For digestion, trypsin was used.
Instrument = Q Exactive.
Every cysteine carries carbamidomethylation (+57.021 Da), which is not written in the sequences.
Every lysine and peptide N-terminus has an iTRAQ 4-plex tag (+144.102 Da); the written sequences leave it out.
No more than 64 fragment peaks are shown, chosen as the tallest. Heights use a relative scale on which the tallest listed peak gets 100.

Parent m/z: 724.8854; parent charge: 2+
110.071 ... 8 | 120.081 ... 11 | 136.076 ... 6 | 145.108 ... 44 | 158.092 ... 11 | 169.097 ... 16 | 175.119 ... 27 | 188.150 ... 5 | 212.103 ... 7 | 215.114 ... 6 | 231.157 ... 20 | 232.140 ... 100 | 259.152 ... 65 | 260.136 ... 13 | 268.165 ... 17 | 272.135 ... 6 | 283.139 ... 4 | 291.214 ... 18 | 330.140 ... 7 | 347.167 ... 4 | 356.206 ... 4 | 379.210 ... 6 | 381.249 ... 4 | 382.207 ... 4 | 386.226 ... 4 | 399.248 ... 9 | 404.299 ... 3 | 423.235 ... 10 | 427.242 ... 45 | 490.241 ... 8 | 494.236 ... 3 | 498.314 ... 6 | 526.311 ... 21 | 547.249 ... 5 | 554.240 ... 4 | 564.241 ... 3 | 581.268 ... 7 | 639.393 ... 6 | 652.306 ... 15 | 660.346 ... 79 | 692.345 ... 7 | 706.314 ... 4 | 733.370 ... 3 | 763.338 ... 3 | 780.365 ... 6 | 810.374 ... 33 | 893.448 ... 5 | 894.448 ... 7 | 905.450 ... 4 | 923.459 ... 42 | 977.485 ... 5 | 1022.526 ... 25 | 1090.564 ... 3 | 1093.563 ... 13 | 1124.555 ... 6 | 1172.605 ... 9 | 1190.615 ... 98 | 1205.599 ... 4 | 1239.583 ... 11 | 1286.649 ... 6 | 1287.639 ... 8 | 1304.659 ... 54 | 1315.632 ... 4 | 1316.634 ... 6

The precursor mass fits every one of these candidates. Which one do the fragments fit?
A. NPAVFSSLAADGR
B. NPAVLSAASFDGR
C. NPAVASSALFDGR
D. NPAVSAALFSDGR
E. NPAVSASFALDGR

Which one? B, NPAVLSAASFDGR. Looking at matched b and y ions, we get 11 for A, 16 for B, 12 for C, 12 for D and 11 for E.

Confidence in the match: near certain, 99%
Annotation:
mz,ion
175.119,y(1)
232.140,y(2)
347.167,y(3)
494.236,y(4)
581.268,y(5)
652.306,y(6)
810.374,y(8)
923.459,y(9)
1022.526,y(10)
1093.563,y(11)
1190.615,y(12)
259.152,b(1)
356.206,b(2)
427.242,b(3)
526.311,b(4)
639.393,b(5)
158.092,y(1)-17
215.114,y(2)-17
330.140,y(3)-17
564.241,y(5)-17
706.314,y(7)-17
905.450,y(9)-18
1172.605,y(12)-18
231.157,a(1)
399.248,a(3)
498.314,a(4)
169.097,internal PA
268.165,internal PAV
381.249,internal PAVL
120.081,F immonium
145.108,intact tag